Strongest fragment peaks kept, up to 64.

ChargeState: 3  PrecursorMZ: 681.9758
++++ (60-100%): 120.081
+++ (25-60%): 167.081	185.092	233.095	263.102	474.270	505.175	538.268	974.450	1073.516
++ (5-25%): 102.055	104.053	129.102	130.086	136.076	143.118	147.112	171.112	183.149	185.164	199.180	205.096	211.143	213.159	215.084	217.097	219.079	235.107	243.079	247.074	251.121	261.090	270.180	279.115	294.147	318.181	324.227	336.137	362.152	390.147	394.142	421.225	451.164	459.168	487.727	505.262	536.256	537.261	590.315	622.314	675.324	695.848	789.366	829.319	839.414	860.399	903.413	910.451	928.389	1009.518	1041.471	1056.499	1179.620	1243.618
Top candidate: EMFDMFGIVANNHPFM[Oxidation]K (0.99)
Molecular formula: C92H134N22O25S3
Share of listed intensity explained: 79%
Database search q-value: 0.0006
Peak assignments:
- a1, 102.055
- imm(M), 104.053
- imm(F), 120.081
- y1-H2O, 129.102
- y1-NH3, 130.086
- internal-GI-CO, 143.118
- y1, 147.112
- internal-GI, 171.112
- internal-IV-CO, 185.164
- internal-FG, 205.096
- internal-IV, 213.159
- internal-DM-CO, 219.079
- a2, 233.095
- internal-FD-CO, 235.107
- b2-H2O, 243.079
- internal-DM, 247.074
- internal-MF-CO, 251.121
- b2, 261.090
- internal-FD, 263.102
- internal-GIV, 270.180
- internal-MF, 279.115
- y2, 294.147
- internal-FGI, 318.181
- internal-MFG, 336.137
- b3-H2O, 390.147
- internal-MFD, 394.142
- internal-DMFG, 451.164
- y4-CH4SO, 474.270
- y8^2, 487.727
- b4-H2O, 505.175
- y9-CH4SO^2, 505.262
- y9^2, 537.261
- y4, 538.268
- y11-CH4SO^2, 590.315
- y11^2, 622.314
- y5, 675.324
- y12^2, 695.848
- y6, 789.366
- y7-CH4SO, 839.414
- y7, 903.413
- y8-CH4SO, 910.451
- y8, 974.450
- y9-CH4SO, 1009.518
- y9-NH3, 1056.499
- y9, 1073.516
- y11-CH4SO, 1179.620
- y11, 1243.618

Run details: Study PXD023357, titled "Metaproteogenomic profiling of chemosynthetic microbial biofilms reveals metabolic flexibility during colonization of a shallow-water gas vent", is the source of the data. Enzyme: trypsin.